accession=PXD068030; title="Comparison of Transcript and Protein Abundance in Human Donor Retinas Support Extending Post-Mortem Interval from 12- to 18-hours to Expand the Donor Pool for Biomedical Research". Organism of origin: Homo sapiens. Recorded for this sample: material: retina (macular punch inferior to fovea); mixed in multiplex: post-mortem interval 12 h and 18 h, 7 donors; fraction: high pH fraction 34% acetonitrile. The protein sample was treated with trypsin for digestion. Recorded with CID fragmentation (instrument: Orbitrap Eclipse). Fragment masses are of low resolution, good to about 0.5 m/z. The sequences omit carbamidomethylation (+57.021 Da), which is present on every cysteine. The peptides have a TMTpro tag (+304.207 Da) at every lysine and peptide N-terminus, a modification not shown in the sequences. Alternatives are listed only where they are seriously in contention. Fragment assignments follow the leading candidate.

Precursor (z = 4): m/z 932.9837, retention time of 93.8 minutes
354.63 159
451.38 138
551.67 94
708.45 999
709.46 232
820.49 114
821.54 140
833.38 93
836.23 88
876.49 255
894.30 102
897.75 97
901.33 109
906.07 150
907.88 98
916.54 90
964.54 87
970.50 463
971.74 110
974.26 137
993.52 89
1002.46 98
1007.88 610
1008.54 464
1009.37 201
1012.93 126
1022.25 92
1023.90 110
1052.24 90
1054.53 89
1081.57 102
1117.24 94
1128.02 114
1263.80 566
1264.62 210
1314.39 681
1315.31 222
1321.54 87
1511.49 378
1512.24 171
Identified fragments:
451.38  y1+
708.45  y3+
709.46  y3+ iso1
821.54  y4+
901.33  b14++
964.54  y14++
1022.25  b16-H2O++
1263.80  b20++
1314.39  b21++
1511.49  b25++
Leading candidate: GCSNEPYFGSLTALVCQHSITPLALPCK
Match confidence: 0.90
Modified residues: only the fixed ones; Calculated mass: 3727.9021 Da; Matched intensity: 41%; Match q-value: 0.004; Protein: Tensin-3 (TNS3, Q68CZ2); Location: 1250-1277; Species: Homo sapiens; Order taken from the database: G1-L14, V15-I20, P22-A24, P26-C27